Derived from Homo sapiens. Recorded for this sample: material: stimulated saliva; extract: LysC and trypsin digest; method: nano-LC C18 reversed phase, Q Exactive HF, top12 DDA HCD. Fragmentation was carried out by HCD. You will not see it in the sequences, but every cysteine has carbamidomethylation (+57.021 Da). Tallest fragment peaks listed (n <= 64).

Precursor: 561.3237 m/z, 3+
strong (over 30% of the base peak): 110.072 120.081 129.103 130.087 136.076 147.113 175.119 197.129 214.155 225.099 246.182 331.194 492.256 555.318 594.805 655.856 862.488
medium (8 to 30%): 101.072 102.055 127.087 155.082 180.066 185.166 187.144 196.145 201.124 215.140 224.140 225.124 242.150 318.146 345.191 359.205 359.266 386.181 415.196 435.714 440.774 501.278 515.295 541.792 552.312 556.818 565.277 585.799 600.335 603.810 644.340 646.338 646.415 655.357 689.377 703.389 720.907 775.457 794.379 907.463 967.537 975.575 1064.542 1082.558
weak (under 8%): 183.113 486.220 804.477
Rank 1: QLLQSHISETSVIVK
Assignment confidence: 0.99
PTMs: none | Molecular formula: C74H128N20O24 | Precursor error: +4.9 ppm | Explained intensity: 53% | Bond coverage: 10 of 14 | Source protein: Keratin, type II cuticular Hb4 (KRT84, Q9NSB2) | Protein positions: 307-321 | Measured neutral mass: 1680.949 Da | Stretches of unproven order: Q1-L2, L3-Q4, T10-V12
Explained peaks: 147.113 y(1); 246.182 y(2); 359.266 y(3); 646.415 y(6); 775.457 y(7); 862.488 y(8); 975.575 y(9); 556.818 y(10)^2; 600.335 y(11)^2; 720.907 y(13)^2; 242.150 b(2); 129.103 y(1)-H2O; 130.087 y(1)-NH3; 655.357 y(12)-H2O^2; 655.856 y(12)-NH3^2; 224.140 b(2)-H2O; 225.124 b(2)-NH3; 552.312 b(5)-H2O; 689.377 b(6)-H2O; 345.191 b(6)-H2O^2; 603.810 b(11)-H2O^2; 101.072 a(1); 214.155 a(2); 555.318 precursor-H2O^3; 183.113 IS-H2O internal; 201.124 IS internal; 225.099 SH internal; 102.055 imm E; 110.072 imm H